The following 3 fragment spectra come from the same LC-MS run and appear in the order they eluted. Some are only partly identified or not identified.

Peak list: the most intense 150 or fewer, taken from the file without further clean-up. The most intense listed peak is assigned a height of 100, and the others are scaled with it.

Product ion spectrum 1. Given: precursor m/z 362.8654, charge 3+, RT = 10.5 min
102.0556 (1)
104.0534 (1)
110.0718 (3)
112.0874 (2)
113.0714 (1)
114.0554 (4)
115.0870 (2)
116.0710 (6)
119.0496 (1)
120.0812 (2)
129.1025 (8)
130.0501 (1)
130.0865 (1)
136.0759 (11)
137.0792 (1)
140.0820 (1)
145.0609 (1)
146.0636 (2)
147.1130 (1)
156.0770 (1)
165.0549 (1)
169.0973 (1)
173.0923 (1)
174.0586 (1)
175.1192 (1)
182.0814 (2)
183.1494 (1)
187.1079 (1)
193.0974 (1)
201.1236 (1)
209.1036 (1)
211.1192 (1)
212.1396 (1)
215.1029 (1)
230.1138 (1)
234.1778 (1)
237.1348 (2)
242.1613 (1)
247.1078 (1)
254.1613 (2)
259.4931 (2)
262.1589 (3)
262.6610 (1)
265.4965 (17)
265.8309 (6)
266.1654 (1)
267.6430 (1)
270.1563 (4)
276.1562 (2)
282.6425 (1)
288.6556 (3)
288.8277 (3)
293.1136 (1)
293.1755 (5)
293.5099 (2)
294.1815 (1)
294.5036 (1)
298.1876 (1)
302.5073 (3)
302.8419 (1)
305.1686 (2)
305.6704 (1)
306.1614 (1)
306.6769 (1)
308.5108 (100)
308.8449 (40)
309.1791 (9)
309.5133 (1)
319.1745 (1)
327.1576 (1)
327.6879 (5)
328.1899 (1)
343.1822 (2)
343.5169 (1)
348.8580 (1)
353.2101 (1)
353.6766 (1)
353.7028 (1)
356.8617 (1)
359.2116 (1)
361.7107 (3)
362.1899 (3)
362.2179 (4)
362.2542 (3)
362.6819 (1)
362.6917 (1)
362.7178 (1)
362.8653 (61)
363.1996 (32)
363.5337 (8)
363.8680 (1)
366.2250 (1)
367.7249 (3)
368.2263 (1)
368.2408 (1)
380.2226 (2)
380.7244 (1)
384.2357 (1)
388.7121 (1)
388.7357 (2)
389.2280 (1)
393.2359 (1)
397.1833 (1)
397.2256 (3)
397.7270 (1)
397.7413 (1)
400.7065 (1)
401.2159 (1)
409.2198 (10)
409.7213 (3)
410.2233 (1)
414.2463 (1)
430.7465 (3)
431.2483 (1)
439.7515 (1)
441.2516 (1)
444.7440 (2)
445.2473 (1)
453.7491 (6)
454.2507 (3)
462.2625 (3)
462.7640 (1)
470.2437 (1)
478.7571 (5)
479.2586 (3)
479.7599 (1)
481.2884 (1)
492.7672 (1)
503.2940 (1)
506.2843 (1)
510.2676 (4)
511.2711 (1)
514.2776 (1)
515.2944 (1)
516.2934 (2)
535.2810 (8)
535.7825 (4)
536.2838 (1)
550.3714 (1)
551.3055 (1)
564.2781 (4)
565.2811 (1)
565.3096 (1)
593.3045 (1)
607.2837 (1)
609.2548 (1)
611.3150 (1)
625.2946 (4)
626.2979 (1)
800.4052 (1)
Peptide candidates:
  [Acetyl]-ARPRPREY, probability 80%
Peak assignments: immonium E 102.06 | immonium R-17 112.09 | b1 114.06 | immonium Y 136.08 | immonium Y iso1 137.08 | y1 182.08 | a2 242.16 | b4^2 262.16 | b4^2 iso1 262.66 | b2 270.16 | y4^2 282.64 | y2-18 293.11 | precursor-18^3 356.86 | precursor^3 362.87 | precursor^3 iso1 363.20 | precursor^3 iso2 363.53 | precursor^3 iso3 363.87 | b6-17^2 380.22 | b6-17^2 iso1 380.72 | b6^2 388.74 | y6-17^2 400.71 | y6^2 409.22 | y6^2 iso1 409.72 | y6^2 iso2 410.22 | b7-17^2 444.74 | b7-17^2 iso1 445.25 | y7-17^2 478.76 | y7-17^2 iso1 479.26 | y7-17^2 iso2 479.76 | b4-17 506.28 | y4 564.28 | y4 iso1 565.28 | y6-17 800.41

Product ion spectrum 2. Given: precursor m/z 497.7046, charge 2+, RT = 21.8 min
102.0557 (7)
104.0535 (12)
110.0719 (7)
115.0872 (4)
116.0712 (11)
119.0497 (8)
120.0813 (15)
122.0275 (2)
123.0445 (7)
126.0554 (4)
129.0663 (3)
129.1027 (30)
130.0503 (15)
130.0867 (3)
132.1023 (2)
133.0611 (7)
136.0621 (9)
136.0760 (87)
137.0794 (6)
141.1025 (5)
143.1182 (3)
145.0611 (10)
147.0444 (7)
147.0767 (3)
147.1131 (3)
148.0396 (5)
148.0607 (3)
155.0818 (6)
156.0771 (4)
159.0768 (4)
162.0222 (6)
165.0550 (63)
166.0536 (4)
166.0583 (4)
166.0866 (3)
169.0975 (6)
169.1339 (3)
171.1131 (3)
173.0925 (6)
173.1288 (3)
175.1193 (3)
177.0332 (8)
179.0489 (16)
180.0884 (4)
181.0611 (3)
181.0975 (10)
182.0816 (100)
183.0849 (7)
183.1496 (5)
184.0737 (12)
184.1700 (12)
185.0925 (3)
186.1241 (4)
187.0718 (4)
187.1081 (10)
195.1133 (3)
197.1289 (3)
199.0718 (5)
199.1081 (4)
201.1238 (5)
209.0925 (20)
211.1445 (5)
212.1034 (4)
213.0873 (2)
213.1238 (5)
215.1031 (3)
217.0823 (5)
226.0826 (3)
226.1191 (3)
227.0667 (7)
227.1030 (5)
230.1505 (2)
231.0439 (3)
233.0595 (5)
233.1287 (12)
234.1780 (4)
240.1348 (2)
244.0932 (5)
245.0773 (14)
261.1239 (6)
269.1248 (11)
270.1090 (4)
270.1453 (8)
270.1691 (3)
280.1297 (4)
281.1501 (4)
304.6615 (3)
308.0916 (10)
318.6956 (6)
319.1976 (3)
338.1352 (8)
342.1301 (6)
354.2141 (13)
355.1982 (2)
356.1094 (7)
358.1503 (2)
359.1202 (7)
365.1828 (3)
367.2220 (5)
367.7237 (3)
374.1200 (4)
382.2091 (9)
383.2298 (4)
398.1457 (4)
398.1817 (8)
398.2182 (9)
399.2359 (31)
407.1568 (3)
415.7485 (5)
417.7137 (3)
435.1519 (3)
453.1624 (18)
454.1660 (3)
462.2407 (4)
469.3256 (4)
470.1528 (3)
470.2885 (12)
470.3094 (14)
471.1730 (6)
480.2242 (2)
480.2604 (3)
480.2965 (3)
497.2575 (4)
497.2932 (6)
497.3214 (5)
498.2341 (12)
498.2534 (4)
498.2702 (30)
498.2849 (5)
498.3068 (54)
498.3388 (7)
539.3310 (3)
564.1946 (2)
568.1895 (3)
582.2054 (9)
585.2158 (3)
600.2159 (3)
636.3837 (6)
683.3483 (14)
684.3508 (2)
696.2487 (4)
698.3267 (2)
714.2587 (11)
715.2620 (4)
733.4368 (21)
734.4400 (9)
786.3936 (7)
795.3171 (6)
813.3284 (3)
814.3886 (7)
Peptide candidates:
  EPEDENVY, probability 90%
Molecular formula: C42H59N9O19 | Theoretical neutral mass: 993.3927 Da | Mass error: +1.9 ppm
Peak assignments: a1 102.06 | immonium Y 136.08 | immonium Y iso1 137.08 | y1 182.08 | y1 iso1 183.08 | a2 199.11 | b2-18 209.09 | b2 227.10 | y2 281.15 | b3-18 338.14 | internal PED 342.13 | internal EDE-18 356.11 | internal DEN 359.12 | internal EDE 374.12 | b4-18 453.16 | b4-18 iso1 454.17 | b4 471.17 | b5-18 582.21 | internal PEDEN 585.22 | b5 600.22 | b6-18 696.25 | b6 714.26 | b6 iso1 715.26 | b7-18 795.32 | b7 813.33

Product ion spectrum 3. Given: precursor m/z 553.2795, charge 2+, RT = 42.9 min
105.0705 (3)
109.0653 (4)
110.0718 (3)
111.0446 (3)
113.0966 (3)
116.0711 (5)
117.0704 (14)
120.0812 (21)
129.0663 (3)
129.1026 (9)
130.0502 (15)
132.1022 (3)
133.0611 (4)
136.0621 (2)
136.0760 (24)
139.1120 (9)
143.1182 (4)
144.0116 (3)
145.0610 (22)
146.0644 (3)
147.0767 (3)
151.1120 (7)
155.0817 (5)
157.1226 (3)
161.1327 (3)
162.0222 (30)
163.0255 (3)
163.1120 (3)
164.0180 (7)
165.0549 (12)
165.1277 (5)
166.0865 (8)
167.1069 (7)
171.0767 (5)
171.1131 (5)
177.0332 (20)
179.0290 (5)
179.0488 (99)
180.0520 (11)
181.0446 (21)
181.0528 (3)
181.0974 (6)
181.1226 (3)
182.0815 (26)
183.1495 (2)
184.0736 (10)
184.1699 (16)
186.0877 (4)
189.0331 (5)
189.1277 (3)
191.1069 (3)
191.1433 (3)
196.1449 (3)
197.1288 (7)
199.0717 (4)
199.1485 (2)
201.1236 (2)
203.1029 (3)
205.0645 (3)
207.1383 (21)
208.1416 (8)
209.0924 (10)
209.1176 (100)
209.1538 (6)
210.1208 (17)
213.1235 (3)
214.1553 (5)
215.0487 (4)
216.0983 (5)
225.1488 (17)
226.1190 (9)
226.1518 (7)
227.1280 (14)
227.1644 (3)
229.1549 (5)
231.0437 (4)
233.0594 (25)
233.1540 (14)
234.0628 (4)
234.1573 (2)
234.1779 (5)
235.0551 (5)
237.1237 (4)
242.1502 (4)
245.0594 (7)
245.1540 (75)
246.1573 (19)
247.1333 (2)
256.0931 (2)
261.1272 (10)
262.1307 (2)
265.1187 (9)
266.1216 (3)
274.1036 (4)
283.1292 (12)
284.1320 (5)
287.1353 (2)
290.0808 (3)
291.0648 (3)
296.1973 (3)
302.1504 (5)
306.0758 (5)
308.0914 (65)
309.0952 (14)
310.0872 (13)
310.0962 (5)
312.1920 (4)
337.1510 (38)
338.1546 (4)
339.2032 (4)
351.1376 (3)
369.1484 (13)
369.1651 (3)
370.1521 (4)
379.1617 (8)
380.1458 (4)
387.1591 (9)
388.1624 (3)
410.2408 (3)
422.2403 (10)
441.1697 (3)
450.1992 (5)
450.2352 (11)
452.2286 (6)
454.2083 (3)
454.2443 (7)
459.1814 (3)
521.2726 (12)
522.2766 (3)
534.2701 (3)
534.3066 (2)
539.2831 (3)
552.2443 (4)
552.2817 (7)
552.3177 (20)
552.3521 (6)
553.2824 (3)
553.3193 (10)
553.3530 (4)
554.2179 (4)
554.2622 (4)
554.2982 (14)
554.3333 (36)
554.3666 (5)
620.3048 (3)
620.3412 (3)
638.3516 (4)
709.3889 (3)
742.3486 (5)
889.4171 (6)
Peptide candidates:
  EPQIAVANTY, probability 98%
Molecular formula: C49H76N12O17 | Theoretical neutral mass: 1104.5451 Da | Mass error: -0.6 ppm
Peak assignments: immonium Y 136.08 | y1 182.08 | b2-18 209.09 | y2-18 265.12 | y2-18 iso1 266.12 | y2 283.13 | y2 iso1 284.13 | b3-18 337.15 | b3-18 iso1 338.15 | y3-18 379.16 | y3-17 380.15 | y4-18 450.20 | b4-18 450.24 | b5-18 521.27 | b5-18 iso1 522.28 | b5 539.28 | precursor^2 553.28 | y6-18 620.30 | b6-18 620.34 | b6 638.35 | b7 709.39

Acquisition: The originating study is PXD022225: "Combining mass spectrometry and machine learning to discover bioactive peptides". The specimen is from Mus musculus. Peptidome map of seven metabolically active mouse tissues (liver, muscle, ileum, brain, pancreas, epididymal and subcutaneous fat) from four diabetes-research mouse groups: leptin receptor-deficient db/db versus db/+ on C57BL/KS, and C57BL/6J on low-fat versus high-fat diet, with 12 animals per group. The data were used to train a machine learning model that ranks candidate bioactive peptides, some of which were then tested for function. No protease was used to prepare these peptides. The data were collected using HCD fragmentation.